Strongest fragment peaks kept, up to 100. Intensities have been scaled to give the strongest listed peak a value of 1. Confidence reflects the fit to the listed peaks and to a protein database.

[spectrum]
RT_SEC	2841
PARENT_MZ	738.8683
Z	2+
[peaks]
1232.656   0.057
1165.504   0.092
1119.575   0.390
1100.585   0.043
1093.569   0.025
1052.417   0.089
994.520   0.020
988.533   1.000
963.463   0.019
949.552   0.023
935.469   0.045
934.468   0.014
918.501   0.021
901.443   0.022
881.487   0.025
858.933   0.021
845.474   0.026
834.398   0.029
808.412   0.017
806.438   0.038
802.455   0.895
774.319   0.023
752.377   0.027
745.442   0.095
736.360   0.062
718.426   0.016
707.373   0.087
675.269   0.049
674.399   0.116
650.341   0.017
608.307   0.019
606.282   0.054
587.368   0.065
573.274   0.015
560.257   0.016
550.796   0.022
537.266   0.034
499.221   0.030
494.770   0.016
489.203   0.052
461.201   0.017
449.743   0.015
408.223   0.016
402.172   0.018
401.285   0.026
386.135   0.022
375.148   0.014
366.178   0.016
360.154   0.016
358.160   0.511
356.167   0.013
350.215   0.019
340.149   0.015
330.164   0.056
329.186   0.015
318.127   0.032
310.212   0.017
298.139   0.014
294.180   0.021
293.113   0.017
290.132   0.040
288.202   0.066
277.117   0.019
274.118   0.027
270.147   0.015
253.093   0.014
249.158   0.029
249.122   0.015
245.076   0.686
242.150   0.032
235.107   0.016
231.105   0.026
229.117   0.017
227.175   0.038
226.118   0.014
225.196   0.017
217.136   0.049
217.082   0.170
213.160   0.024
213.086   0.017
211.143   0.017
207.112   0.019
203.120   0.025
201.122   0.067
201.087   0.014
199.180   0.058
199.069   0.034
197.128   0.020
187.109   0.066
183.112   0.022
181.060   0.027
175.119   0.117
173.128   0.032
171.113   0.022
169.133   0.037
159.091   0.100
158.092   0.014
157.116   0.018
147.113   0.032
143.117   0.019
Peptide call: DELMWGASWLLR
Certainty: high
Modified residues: none
Monoisotopic mass: 1475.7231 Da
Precursor mass error: -0.7 ppm
Matched intensity: 70%
Backbone bonds with an ion: 10 of 11
Observed mass: 1475.722 Da
Order not shown by the fragments: D1-E2
Fragment matches: 158.092 is y1-NH3, 159.091 is imm W, 175.119 is y1, 199.180 is internal LL-CO, 217.082 is a2, 227.175 is internal LL, 245.076 is b2, 274.118 is internal SW, 288.202 is y2, 290.132 is internal MW-CO, 318.127 is internal MW, 330.164 is a3, 340.149 is b3-H2O, 358.160 is b3, 375.148 is internal MWG, 401.285 is y3, 489.203 is b4, 494.770 is y8^2, 560.257 is internal ELMW, 587.368 is y4, 674.399 is y5, 745.442 is y6, 802.455 is y7, 988.533 is y8, 1119.575 is y9, 1232.656 is y10

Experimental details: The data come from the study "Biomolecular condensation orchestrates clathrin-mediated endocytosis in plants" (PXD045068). Material from Arabidopsis thaliana was analysed. Experimental condition: strain: PSB-D; material: cell suspension culture. Digestion protease: trypsin. Instrument: Q Exactive.